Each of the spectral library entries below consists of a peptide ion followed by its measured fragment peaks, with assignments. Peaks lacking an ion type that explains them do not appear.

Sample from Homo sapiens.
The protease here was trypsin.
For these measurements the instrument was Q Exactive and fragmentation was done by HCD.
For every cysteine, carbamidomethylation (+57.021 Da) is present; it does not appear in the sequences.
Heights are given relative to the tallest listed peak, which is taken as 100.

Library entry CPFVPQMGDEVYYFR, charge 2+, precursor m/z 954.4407
136.0773, 4 "imm(Y)"
175.1217, 10 "y1"
226.1223, 4 "PQ internal"
245.1337, 5 "PF internal"
258.0943, 6 "b2"
344.2021, 4 "PFV internal"
387.1599, 3 "b3-H2O"
405.1635, 55 "b3"
476.2351, 15 "a4"
504.2326, 18 "b4"
702.8325, 4 "y11++"
876.4277, 6 "y6"
945.4426, 4 "parent-H2O++"
945.9469, 5 "parent-H2O++ isotope"
1048.4875, 6 "y8"
1179.5321, 5 "y9"
1404.6426, 100 "y11"
1503.7307, 6 "y12"
1650.7754, 4 "y13"
P(correct): 99%